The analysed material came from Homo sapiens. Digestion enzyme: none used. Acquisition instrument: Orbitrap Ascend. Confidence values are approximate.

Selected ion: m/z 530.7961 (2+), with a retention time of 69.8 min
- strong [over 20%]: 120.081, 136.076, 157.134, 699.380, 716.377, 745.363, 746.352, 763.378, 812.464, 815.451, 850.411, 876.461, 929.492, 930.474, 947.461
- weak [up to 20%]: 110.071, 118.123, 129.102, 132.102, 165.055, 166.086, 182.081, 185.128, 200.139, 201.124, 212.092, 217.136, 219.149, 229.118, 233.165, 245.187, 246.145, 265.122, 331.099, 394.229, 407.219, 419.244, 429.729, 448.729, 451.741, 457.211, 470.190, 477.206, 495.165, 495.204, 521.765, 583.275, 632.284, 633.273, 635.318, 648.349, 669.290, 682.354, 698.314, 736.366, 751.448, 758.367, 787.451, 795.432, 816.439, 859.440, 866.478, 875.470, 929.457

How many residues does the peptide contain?
It has 9 residues.

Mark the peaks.
132.10 y1 +L; 246.15 y2 +N; 648.35 y5 +RM[Oxidation]V; 763.38 y6 +D; 876.46 y7 +I; 185.13 b2 +AL; 716.38 b6; 815.45 b7 +V; 929.49 b8 +N; 229.12 y2-NH3; 699.38 y6-CH4SO; 745.36 y6-H2O; 746.35 y6-NH3; 812.46 y7-CH4SO; 859.44 y7-NH3; 429.73 y7-H2O++; 751.45 b7-CH4SO; 157.13 a2; 787.45 a7

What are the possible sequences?
ALIDRM[Oxidation]VNL (confidence 0.99)
Likely also present: LPNTTDMRL, charge 2, m/z 530.78; its peaks: 419.24 y3; 635.32 y5; 736.37 y6; 850.41 y7; 929.46 b8; 947.46 y8